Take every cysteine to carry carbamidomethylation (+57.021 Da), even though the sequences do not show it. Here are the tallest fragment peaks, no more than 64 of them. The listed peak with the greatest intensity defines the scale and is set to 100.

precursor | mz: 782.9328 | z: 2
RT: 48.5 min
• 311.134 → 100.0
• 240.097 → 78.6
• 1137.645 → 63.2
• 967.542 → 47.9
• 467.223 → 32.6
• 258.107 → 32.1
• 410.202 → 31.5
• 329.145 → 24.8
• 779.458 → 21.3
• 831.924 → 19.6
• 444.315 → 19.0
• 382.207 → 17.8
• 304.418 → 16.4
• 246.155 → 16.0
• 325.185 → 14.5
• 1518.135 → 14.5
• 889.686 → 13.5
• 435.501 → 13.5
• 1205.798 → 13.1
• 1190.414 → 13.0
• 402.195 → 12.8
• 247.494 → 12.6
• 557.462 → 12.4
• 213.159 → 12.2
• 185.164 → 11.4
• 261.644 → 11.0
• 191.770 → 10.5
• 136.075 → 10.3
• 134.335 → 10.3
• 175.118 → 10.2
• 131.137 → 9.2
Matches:
#1 EQAVGLSTTAYLLAK	0.90
Mods: none
Calculated mass: 1563.8508 Da
Explained intensity: 64%
Bond coverage: 6 of 14
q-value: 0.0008
Order taken from the database: E1-Q2, G5-L6, S7-T8, T9-Y11, L12-K15
Identified fragments: 136.075 = immonium Y | 240.097 = b2-18 | 258.107 = b2 | 311.134 = b3-18 | 329.145 = b3 | 410.202 = b4-18 | 444.315 = y4 | 467.223 = b5-18 | 779.458 = y7 | 967.542 = y9 | 1137.645 = y11

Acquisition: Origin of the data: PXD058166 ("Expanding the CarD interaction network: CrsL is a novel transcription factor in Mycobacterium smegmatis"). The sample was obtained from Mycolicibacterium smegmatis. The sample: material: cells; genotype: wild type (untagged); time: stationary phase (24 h); medium: Middlebrook 7H9 with 0.2% glycerol and 0.05% Tween 80; extract: anti-FLAG immunoprecipitation eluate. Proteins were proteolysed with trypsin. The mass spectrometer used was Orbitrap Fusion Lumos, with HCD as the fragmentation method.